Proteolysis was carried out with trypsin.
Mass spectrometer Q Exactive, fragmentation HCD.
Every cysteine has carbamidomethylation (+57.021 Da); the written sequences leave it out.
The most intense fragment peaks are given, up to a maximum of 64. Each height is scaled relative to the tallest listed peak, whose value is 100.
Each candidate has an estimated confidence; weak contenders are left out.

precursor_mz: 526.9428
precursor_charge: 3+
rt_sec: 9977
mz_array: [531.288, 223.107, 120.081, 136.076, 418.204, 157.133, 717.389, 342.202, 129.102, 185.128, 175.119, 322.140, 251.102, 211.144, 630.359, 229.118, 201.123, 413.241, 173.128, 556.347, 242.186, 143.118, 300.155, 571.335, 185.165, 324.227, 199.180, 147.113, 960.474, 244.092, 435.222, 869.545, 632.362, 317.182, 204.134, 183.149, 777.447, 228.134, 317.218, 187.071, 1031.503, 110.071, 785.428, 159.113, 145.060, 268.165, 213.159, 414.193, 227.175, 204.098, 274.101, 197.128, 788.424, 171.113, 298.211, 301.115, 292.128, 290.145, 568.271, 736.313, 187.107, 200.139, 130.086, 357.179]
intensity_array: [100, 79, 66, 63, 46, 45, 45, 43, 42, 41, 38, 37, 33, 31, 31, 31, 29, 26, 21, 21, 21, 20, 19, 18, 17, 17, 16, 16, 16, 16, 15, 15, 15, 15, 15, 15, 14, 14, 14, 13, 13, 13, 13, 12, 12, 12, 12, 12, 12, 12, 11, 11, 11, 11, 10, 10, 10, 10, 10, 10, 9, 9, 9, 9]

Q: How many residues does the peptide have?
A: It has 15 residues.

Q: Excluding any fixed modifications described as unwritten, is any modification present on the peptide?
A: Modifications to report: none.

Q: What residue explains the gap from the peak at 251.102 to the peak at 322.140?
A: Between the peaks lies a gap of 71.038, matching alanine (A), for which the residue mass is 71.037.

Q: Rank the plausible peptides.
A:
1) SYALLAGDASVLQDR	almost certain, 99%

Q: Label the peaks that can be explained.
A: imm(Y) 136.076; y1 175.119; a2 223.107; internal AGD 244.092; b2 251.102; internal DAS 274.101; y2 290.145; internal ALL 298.211; b3 322.140; internal LQD 357.179; y3 418.204; b4 435.222; y4 531.288; y5 630.359; y6 717.389; y7 788.424; y9 960.474; y10 1031.503